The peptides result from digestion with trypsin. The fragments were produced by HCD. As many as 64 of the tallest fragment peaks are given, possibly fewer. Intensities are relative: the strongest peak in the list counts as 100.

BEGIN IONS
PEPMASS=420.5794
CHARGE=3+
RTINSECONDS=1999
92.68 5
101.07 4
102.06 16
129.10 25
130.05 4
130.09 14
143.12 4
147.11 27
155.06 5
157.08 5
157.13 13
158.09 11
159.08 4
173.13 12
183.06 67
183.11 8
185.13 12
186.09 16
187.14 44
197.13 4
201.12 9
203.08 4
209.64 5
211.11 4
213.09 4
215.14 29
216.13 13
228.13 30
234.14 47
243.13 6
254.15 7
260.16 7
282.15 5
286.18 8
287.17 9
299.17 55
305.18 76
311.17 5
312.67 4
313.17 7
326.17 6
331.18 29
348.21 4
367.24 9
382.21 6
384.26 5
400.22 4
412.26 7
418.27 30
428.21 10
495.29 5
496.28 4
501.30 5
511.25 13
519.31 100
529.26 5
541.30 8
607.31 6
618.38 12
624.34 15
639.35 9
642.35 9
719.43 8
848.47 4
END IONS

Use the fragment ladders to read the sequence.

The precursor sits at m/z 420.5794 with charge 3+, so the neutral mass is 1258.716 Da.

y series (read from the C-terminus; start 19.018, water plus a proton):
y1 147.11: +128.09 = K
y2 234.14: +87.03 = S
y3 305.18: +71.04 = A
y4 418.27: +113.09 = L/I
y5 519.31: +101.04 = T
y6 618.38: +99.07 = V
y7 719.43: +101.05 = T
y8 848.47: +129.04 = E
Step from the final y ion to the whole peptide (MH+): 411.25 = an unresolved gap

b ladder (N-terminus first), start = proton (1.007):
b2 228.13: +227.12 = a gap that fits A + R, or L/I + N, or Q + V (order open)
b3 299.17: +71.04 = A
b4 412.26: +113.09 = L/I
b5 541.30: +129.04 = E
b6 642.35: +101.05 = T

The steps fix <gap 227.12>ALETVTLASK, where a mass stands for residues that they leave open. I and L are not distinguished.

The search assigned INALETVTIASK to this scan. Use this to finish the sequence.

- IN: calculated 227.127, observed 227.12
Calculated mass 1258.713 Da; observed 1258.716 Da.

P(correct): 99%
Fragment ions: {"102.06": "immonium E", "129.10": "y1-H2O", "130.09": "y1-NH3", "147.11": "y1", "157.13": "internal AL-CO", "158.09": "internal NA-CO", "159.08": "internal AS", "185.13": "internal AL", "186.09": "internal NA", "187.14": "internal TI-CO", "197.13": "internal TI-H2O", "201.12": "y4-NH3²⁺", "209.64": "y4²⁺", "211.11": "b2-NH3", "215.14": "internal TI", "216.13": "y2-H2O", "228.13": "b2", "234.14": "y2", "243.13": "internal LE", "260.16": "y5²⁺", "282.15": "b3-NH3", "286.18": "internal TIA", "287.17": "y3-H2O", "299.17": "b3", "305.18": "y3", "384.26": "a4", "412.26": "b4", "418.27": "y4", "428.21": "internal NALE", "501.30": "y5-H2O", "519.31": "y5", "541.30": "b5", "618.38": "y6", "624.34": "b6-H2O", "642.35": "b6", "719.43": "y7", "848.47": "y8"}